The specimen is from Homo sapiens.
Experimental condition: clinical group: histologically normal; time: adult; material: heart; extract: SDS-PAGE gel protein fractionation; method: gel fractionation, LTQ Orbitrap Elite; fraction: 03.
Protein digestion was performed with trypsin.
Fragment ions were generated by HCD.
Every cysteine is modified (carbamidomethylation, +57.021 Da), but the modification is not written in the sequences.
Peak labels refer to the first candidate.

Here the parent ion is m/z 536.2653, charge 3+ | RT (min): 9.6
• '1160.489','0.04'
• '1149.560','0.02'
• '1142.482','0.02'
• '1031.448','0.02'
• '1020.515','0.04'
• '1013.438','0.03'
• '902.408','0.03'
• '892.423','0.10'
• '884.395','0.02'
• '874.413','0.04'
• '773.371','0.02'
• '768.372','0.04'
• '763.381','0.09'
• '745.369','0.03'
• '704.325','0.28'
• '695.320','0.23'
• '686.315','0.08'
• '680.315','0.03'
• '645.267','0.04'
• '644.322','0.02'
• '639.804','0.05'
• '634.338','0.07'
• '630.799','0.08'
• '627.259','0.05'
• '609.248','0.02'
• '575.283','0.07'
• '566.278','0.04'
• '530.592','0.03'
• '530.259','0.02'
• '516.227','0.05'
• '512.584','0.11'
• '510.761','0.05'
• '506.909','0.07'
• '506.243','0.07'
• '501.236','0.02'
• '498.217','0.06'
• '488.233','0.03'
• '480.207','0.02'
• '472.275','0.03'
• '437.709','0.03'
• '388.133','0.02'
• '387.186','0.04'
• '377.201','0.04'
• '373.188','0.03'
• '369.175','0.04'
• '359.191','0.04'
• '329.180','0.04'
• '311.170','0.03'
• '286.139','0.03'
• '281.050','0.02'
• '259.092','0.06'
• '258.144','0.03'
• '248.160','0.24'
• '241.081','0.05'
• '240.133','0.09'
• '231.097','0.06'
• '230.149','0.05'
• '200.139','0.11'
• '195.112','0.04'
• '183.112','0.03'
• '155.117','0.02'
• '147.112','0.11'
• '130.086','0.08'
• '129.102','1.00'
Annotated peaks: 147.112 y_1+ +K | 248.160 y_2+ +T | 377.201 y_3+ +E | 506.243 y_4+ +E | 634.338 y_5+ +K | 763.381 y_6+ +E | 892.423 y_7+ +E | 1020.515 y_8+ +K | 510.761 y_8++ | 1149.560 y_9+ +E | 575.283 y_9++ | 639.804 y_10++ +E | 704.325 y_11++ +E | 768.372 y_12++ +K | 512.584 y_12+++ | 200.139 b_2+ +AK | 329.180 b_3+ +E | 680.315 b_11++ | 129.102 y_1-H2O+ | 130.086 y_1-NH3+ | 230.149 y_2-H2O+ | 359.191 y_3-H2O+ | 488.233 y_4-H2O+ | 745.369 y_6-H2O+ | 373.188 y_6-H2O++ | 874.413 y_7-H2O+ | 437.709 y_7-H2O++ | 566.278 y_9-H2O++ | 630.799 y_10-H2O++ | 695.320 y_11-H2O++ | 183.112 b_2-NH3+ | 311.170 b_3-H2O+ | 530.259 p-H2O+++ | 530.592 p-NH3+++ | 231.097 ET internal | 240.133 KE-H2O internal | 241.081 EE-H2O internal | 258.144 KE internal | 259.092 EE internal | 369.175 KEE-H2O internal | 387.186 KEE internal | 388.133 EEE internal | 516.227 KEEE internal
Ranked matches:
- AKEEEKEEKEETK: 99%
Modified residues: none
Chemical formula: C66H111N17O29
Mass error: +0.4 ppm
Matched intensity: 84%
Precursor neutral mass: 1605.774 Da
Residues whose order the peaks leave open: none